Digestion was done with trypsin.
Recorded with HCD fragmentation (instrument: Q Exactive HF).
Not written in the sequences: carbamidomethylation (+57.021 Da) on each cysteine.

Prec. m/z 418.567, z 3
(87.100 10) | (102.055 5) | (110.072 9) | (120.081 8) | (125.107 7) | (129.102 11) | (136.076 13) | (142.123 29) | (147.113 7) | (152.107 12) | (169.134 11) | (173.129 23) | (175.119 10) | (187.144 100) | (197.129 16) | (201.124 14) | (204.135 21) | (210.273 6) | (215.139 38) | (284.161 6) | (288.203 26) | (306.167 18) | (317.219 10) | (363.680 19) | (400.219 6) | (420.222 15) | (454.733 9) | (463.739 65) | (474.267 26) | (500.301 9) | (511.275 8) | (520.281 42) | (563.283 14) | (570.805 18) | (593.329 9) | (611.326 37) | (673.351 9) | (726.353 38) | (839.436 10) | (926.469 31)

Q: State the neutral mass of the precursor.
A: 1252.679 Da, the result of (m/z minus 1.00728) times 3.

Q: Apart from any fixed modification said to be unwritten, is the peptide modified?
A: Modifications to report: none.

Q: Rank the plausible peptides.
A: LTLSIDHGELR
Reliability: 99%

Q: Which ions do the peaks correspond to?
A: 102.055: immonium E, 110.072: immonium H, 173.129: internal-LS-CO, 175.119: y1, 187.144: a2, 197.129: b2-H2O, 201.124: internal-LS, 215.139: b2, 288.203: y2, 306.167: y5++, 363.680: y6++, 400.219: y3-NH3, 420.222: y7++, 454.733: y8-H2O++, 463.739: y8++, 474.267: y4, 511.275: y9-H2O++, 520.281: y9++, 570.805: y10++, 611.326: y5, 726.353: y6, 839.436: y7, 926.469: y8

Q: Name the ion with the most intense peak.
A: The peak at m/z 187.144 comes from a2, that is, the first 2 residues (LT), charge 1+, minus CO.

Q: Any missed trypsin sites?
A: No missed sites.